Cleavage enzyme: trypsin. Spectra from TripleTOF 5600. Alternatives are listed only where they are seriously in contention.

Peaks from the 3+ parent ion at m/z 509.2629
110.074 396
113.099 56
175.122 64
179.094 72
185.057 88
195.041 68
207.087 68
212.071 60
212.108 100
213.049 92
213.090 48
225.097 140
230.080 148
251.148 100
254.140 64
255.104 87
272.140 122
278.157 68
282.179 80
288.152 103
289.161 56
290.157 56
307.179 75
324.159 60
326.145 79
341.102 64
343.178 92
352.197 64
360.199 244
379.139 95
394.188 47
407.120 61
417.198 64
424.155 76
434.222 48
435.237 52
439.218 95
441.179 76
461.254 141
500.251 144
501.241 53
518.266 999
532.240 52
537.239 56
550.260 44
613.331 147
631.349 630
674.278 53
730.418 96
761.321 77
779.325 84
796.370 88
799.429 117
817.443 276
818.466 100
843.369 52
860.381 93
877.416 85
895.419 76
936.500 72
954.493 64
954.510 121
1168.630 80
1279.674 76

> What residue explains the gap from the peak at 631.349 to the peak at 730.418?
The separation is 99.069, consistent with valine (V) at residue mass 99.068.

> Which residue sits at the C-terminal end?
Arginine, i.e. R.

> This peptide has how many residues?
14 residues long.

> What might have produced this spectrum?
{"DNQTIHSVLGTANR": "99%"}

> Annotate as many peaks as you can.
{"518.266": "y5", "631.349": "y6", "817.443": "y8", "360.199": "y3", "230.080": "b2", "613.331": "y6-18", "500.251": "y5-18", "461.254": "y4", "225.097": "internal-HS", "272.140": "y2-17", "954.510": "y9", "799.429": "y8-18", "251.148": "internal-IH", "730.418": "y7", "439.218": "b8-18^2+", "213.049": "b2-17", "343.178": "y3-17", "796.370": "b7", "877.416": "b8-18", "779.325": "b7-17", "1168.630": "y11", "1279.674": "y12-17", "441.179": "b4-18", "895.419": "b8", "307.179": "y6-18^2+", "936.500": "y9-18", "207.087": "internal-HS-18", "352.197": "internal-TIH", "175.122": "y1", "289.161": "y2", "501.241": "y5-17"}

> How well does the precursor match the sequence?
The error is +1.6 ppm relative to the theoretical m/z of 509.2621.

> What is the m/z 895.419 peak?
At m/z 895.419 the ion is b8, which denotes the first 8 residues (DNQTIHSV), charge 1+.

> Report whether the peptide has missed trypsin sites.
None.

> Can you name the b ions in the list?
b2, b7 and b8.